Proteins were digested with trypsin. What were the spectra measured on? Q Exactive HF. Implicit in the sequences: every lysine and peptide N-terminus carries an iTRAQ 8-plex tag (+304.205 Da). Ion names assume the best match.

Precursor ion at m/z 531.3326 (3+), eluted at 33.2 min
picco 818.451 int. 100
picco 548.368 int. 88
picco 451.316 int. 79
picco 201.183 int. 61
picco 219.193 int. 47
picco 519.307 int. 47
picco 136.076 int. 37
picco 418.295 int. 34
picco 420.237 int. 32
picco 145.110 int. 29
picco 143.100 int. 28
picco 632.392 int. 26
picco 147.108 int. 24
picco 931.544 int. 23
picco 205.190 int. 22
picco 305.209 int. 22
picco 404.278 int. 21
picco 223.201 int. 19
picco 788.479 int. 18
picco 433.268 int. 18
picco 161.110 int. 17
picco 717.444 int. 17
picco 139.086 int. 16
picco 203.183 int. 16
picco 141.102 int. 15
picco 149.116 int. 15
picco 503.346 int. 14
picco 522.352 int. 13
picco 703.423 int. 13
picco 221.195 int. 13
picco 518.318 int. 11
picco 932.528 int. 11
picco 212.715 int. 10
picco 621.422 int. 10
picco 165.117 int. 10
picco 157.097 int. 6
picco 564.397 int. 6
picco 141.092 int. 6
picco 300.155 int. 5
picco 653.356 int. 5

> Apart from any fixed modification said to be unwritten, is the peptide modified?
No, none.

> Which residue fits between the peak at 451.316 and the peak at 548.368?
The gap is 97.052, which matches proline (P), residue mass 97.053.

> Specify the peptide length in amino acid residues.
A total of 9 residues.

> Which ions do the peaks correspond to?
451.316 is y_1 +K, 548.368 is y_2 +P, 420.237 is b_1 +D, 519.307 is b_2 +V, 632.392 is b_3 +L, 703.423 is b_4 +A, 818.451 is b_5 +D, 931.544 is b_6 +L, 300.155 is internal-LAD, 305.209 is whole tag

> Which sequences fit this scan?
DVLADLIPK - very strong, 99%

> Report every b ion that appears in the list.
b1, b2, b3, b4, b5 and b6.

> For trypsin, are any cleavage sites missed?
None present.

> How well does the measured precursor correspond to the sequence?
Referenced to the computed m/z of 531.3341, the error is -2.9 ppm.